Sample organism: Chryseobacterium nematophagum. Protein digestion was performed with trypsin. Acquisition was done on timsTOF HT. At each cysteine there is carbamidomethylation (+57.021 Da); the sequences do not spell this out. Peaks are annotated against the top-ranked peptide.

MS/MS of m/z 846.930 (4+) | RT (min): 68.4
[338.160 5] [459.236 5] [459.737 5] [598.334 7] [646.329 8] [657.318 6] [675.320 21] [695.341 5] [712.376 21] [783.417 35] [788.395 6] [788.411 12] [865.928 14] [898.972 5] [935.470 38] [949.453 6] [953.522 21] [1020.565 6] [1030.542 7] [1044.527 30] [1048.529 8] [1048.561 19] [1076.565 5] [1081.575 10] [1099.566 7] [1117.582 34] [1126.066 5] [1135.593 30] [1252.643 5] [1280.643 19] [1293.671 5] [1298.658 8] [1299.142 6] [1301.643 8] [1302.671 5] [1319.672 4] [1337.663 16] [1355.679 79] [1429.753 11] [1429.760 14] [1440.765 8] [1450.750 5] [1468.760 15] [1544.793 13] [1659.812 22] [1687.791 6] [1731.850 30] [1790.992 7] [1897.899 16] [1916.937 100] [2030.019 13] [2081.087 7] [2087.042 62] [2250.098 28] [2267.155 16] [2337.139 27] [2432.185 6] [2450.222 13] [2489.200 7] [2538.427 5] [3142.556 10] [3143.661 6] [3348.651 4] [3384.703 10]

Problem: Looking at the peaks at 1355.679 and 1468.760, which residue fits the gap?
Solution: The interval measures 113.081 and matches leucine or isoleucine (L/I), residue mass 113.084.

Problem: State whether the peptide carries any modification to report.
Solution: Negative.

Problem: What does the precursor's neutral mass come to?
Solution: 3383.691 Da [(m/z − 1.00728) × 4].

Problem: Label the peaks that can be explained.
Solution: 598.334 y4+; 712.376 y5+; 783.417 y6+; 953.522 y8+; 1081.575 y9+; 1429.760 y12+; 1544.793 y13+; 1659.812 y14+; 865.928 y15++; 1916.937 y16+; 2030.019 y17+; 2087.042 y18+; 2250.098 y19+; 2337.139 y20+; 2450.222 y21+; 1299.142 y22++; 3142.556 y27+; 675.320 b6+; 338.160 b6++; 788.411 b7+; 935.470 b8+; 1048.561 b9+; 1135.593 b10+; 1298.658 b11+; 1355.679 b12+; 1468.760 b13+; 695.341 b18+++; 2432.185 b21+; 2489.200 b22+; 657.318 b6-H2O+; 459.236 b8-H2O++; 1030.542 b9-H2O+; 1117.582 b10-H2O+; 1280.643 b11-H2O+; 1337.663 b12-H2O+; 1450.750 b13-H2O+; 1020.565 a9+; 1440.765 a13+; 3384.703 precursor+; 459.737 b8-H2O++ iso1

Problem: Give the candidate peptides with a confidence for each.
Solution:
1. EIHASHIFLSYGIWADDKGYQGIANFLYR, 0.99

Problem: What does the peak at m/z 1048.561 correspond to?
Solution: The identity of the m/z 1048.561 peak is b9+: the first 9 residues (EIHASHIFL), charge 1+.

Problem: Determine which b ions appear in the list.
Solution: b6, b7, b8, b9, b10, b11, b12, b13, b18, b21 and b22.

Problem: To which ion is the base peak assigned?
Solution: You are looking at y16+ at m/z 1916.937, which corresponds to the last 16 residues (WADDKGYQGIANFLYR), charge 1+.